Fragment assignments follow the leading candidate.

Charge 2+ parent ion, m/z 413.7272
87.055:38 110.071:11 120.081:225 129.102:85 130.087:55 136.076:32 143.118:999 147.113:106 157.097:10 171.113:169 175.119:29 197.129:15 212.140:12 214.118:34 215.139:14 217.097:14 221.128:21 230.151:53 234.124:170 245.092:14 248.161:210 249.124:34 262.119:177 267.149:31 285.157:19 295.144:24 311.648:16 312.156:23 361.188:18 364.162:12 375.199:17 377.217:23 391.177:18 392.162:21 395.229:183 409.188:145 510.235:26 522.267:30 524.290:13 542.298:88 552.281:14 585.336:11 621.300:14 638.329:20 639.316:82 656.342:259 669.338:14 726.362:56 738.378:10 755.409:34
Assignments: y1 +K at 147.113 | y2 +T at 248.161 | y3 +F at 395.229 | y4 +F at 542.298 | y5 +N at 656.342 | y6 +V at 755.409 | b2 +AV at 171.113 | b3 +N at 285.157 | y1-18 at 129.102 | y1-17 at 130.087 | y2-18 at 230.151 | y3-18 at 377.217 | y4-18 at 524.290 | y5-18 at 638.329 | y5-17 at 639.316 | y6-17 at 738.378 | a2 at 143.118 | internal VN at 214.118 | internal FT-28 at 221.128 | internal NF-28 at 234.124 | internal FT at 249.124 | internal NF at 262.119 | internal FF-28 at 267.149 | internal FF at 295.144 | internal VNF at 361.188 | internal NFF at 409.188 | internal NFFT at 510.235 | immonium N at 87.055 | immonium F at 120.081
Best match: AVNFFTK (confident)
Modifications: none | Formula: C40H59N9O10 | Theoretical neutral mass: 825.4385 Da | Bonds covered: 6 of 6 | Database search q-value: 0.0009 | Neutral mass: 825.440 Da | Stretches of unproven order: none
Apparently also in the isolation window: VGFFAER, charge 2, m/z 413.22; its peaks: b2 at 157.097 | y1 at 175.119 | y3 at 375.199 | y4 at 522.267 | y5 at 669.338 | y6 at 726.362

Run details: The analysed material came from Bombyx mori. Conditions of this sample: material: whole animal; time: egg, freshly laid (white); stage: egg. Protease used: trypsin. The fragmentation method was HCD, and the measurements were made on Orbitrap Exploris 480.